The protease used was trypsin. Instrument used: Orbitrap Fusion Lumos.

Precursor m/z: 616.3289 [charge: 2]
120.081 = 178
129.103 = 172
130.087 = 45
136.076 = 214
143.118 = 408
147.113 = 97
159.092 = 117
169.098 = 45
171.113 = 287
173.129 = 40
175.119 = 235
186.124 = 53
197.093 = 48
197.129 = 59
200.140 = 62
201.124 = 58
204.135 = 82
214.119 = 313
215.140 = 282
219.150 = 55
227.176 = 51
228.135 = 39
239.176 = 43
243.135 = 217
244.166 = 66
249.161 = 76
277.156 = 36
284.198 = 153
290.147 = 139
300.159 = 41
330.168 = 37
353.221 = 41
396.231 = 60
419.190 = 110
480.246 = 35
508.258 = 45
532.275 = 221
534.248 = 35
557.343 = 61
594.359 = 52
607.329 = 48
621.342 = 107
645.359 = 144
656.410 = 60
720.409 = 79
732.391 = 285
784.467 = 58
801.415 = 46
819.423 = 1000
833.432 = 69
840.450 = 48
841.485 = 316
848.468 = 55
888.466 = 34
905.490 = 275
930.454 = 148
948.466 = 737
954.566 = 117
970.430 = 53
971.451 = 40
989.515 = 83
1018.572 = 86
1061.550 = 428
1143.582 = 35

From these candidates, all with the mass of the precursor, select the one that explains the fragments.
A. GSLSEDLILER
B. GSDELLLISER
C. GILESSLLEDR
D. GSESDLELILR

Result: C, GILESSLLEDR. Compare the matched b and y ions: 1 for A, 1 for B, 11 for C and 1 for D.

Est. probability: 99%
Ion assignments:
a2: 143.118
b2: 171.113
int SL-CO: 173.129
y1: 175.119
int SL: 201.124
int LE-CO: 215.140
int IL: 227.176
int LE: 243.135
b3: 284.198
y2: 290.147
int LES: 330.168
y3: 419.190
y4: 532.275
parent-H2O²⁺: 607.329
y5: 645.359
y6: 732.391
y7-H2O: 801.415
y7: 819.423
y8-H2O: 930.454
y8: 948.466
y9: 1061.550